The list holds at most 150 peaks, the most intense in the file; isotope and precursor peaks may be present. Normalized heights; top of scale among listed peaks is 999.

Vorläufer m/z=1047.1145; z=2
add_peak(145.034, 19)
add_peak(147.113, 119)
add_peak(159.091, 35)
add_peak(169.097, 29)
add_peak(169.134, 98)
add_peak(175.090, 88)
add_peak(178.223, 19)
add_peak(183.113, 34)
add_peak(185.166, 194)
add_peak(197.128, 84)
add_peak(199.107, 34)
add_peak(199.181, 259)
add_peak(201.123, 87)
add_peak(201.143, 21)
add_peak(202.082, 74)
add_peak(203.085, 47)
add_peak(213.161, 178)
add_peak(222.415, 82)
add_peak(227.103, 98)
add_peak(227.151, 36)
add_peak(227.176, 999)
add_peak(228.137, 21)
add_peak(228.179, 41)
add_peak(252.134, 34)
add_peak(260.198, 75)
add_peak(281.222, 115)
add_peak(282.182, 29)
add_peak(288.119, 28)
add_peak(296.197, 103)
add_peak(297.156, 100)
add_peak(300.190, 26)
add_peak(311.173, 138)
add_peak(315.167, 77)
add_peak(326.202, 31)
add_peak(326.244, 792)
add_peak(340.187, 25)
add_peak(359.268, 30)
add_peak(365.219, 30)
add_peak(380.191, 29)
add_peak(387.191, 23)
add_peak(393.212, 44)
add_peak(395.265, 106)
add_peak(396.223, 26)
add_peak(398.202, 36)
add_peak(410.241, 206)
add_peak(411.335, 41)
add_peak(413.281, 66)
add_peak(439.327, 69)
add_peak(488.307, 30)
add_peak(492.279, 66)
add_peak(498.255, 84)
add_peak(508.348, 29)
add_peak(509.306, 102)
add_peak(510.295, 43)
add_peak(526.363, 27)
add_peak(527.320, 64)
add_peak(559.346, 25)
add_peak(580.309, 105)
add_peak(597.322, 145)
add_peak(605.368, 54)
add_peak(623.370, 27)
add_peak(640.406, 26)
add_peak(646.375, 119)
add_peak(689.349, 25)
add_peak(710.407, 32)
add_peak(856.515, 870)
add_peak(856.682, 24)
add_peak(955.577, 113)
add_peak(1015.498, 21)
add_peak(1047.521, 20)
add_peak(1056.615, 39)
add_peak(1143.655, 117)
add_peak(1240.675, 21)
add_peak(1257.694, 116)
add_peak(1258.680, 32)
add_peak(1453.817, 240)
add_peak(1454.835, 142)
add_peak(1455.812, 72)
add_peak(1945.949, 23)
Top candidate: ILVISNPVNSTVPISAEVLK
Conf.: secure, 99%
Modified residues: none | Chemical formula: C95H165N23O29 | Calculated mass: 2092.2144 Da | Backbone bonds with an ion: 16 of 19 | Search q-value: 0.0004 | Specificity: one end was not made by the enzyme
Peak labels:
147.113  y1
169.134  internal PV-CO
183.113  internal IS-H2O
185.166  internal LV-CO
197.128  internal PV
199.181  a2
201.123  internal IS
202.082  internal SN
213.161  internal LV
227.176  b2
228.179  b2 iso1
260.198  y2
282.182  internal VIS-H2O
288.119  internal SAE
297.156  internal ISN-H2O
300.190  internal VIS
311.173  internal NPV
315.167  internal ISN
326.244  b3
359.268  y3
387.191  internal SAEV
398.202  internal SNPV
411.335  a4
439.327  b4
488.307  y4
498.255  internal PISAE
508.348  b5-H2O
526.363  b5
559.346  y5
597.322  internal PISAEV
623.370  b6-NH3
640.406  b6
646.375  y6
856.515  y8
955.577  y9
1056.615  y10
1143.655  y11
1240.675  y12-NH3
1257.694  y12
1453.817  y14

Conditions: Taxonomy: Sordaria macrospora. Experimental condition: material: mycelium, biotin affinity-enriched proteins; medium: Biomalt maize medium. enzyme=trypsin. The instrument in this experiment was Q Exactive HF. The peak lists were processed by MaxQuant, which moves fragments of known charge to their 1+ m/z.